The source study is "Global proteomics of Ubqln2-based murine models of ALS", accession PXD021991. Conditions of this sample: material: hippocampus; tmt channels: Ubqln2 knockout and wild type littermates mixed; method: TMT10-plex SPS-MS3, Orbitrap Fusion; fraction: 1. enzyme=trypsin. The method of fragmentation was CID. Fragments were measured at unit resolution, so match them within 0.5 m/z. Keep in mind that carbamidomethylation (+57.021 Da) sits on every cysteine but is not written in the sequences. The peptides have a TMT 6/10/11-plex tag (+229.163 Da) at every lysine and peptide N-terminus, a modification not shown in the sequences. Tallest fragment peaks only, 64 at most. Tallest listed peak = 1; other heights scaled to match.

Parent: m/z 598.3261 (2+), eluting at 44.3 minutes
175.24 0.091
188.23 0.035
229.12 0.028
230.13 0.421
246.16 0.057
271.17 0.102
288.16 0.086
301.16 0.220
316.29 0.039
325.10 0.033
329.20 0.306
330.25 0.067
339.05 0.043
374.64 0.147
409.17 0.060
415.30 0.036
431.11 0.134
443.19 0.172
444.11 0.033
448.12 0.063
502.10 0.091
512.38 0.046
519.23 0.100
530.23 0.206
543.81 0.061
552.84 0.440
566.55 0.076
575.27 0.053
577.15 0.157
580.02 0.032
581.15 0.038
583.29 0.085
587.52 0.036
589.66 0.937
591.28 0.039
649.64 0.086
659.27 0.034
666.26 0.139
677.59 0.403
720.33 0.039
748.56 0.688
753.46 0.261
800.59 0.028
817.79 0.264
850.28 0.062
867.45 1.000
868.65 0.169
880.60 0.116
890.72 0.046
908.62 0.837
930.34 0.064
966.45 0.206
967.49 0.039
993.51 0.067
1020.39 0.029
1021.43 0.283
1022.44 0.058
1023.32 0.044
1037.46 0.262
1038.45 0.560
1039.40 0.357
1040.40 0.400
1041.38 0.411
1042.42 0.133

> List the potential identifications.
VNSFACLR, 99%

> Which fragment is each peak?
175.24 -> y1, 271.17 -> y2-NH3, 288.16 -> y2, 301.16 -> a1, 329.20 -> b1, 415.30 -> a2, 431.11 -> y3-NH3, 443.19 -> b2, 444.11 -> b2+i, 448.12 -> y3, 502.10 -> y4-NH3 or a3, 512.38 -> b3-H2O, 519.23 -> y4, 530.23 -> b3, 589.66 -> p-H2O²⁺, 659.27 -> b4-H2O, 666.26 -> y5, 677.59 -> b4, 720.33 -> a5, 748.56 -> b5, 753.46 -> y6, 867.45 -> y7, 868.65 -> y7+i, 908.62 -> b6, 993.51 -> a7, 1021.43 -> b7, 1022.44 -> b7+i

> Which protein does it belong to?
Monofunctional C1-tetrahydrofolate synthase, mitochondrial (MTHFD1L, Q6UB35, Homo sapiens), residues 446 to 453; it is shared, with other genes numbering 1.

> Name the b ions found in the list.
b1, b2, b3, b4, b5, b6 and b7.

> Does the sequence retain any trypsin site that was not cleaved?
None present.

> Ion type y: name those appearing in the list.
y1, y2, y3, y4, y5, y6 and y7.